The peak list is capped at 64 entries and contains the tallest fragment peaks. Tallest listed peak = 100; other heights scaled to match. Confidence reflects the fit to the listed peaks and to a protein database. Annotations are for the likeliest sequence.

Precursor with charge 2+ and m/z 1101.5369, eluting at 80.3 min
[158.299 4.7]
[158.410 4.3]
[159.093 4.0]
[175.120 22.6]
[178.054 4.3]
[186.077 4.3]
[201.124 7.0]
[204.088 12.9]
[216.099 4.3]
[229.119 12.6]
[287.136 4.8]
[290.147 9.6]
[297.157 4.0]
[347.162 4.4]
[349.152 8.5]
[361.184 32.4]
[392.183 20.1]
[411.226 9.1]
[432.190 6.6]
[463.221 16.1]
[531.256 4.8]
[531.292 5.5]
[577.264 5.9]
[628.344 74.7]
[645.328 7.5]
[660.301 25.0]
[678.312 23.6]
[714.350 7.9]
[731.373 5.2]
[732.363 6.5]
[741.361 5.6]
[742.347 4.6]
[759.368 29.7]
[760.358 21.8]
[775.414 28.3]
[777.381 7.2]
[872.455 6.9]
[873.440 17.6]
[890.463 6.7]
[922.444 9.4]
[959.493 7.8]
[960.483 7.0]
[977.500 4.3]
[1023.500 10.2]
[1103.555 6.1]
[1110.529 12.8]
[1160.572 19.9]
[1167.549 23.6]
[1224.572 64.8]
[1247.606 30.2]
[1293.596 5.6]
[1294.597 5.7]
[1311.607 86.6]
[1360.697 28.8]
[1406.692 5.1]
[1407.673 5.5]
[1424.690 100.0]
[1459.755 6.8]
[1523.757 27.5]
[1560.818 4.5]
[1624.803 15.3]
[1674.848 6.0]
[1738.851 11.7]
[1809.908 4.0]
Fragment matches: {"y1 +R": 175.120, "y2 +D": 290.147, "y3 +A": 361.184, "y5 +GI": 531.292, "y6 +P": 628.344, "y7 +F": 775.414, "y8 +M(ox)": 922.444, "y9 +T": 1023.500, "y10 +S": 1110.529, "y11 +G": 1167.549, "y12 +G": 1224.572, "y13 +S": 1311.607, "y14 +L": 1424.690, "y15 +V": 1523.757, "y16 +T": 1624.803, "y17 +N": 1738.851, "b2 +DL": 229.119, "b3 +Y": 392.183, "b4 +A": 463.221, "b5 +N": 577.264, "b6 +T": 678.312, "b7 +V": 777.381, "b8 +L": 890.463, "b9 +S": 977.500, "y11-CH4SO": 1103.555, "y13-CH4SO": 1247.606, "y13-H2O": 1293.596, "y14-CH4SO": 1360.697, "y14-H2O": 1406.692, "y14-NH3": 1407.673, "y15-CH4SO": 1459.755, "y16-CH4SO": 1560.818, "y17-CH4SO": 1674.848, "b6-H2O": 660.301, "b7-H2O": 759.368, "b7-NH3": 760.358, "b8-H2O": 872.455, "b8-NH3": 873.440, "b9-H2O": 959.493, "b12-H2O": 1160.572, "a2": 201.124, "internal NT": 216.099, "internal ANT": 287.136, "internal YAN": 349.152, "y13-H2O iso1": 1294.597}
Proposed peptide: DLYANTVLSGGSTM(ox)FPGIADR with an M+1 precursor
Confidence: fairly high
Lower-ranked matches: none
PTMs: oxidation on M14
Chemical formula: C95H149N25O33S
Monoisotopic mass: 2200.0470 Da
Share of listed intensity explained: 89%
Cleavages seen: 18 of 20
Stretches of unproven order: D1-L2, G17-I18

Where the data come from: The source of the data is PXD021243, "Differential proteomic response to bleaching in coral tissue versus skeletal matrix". Enzymatic digestion was performed using trypsin. Fragment spectra were generated by HCD and measured on Q Exactive.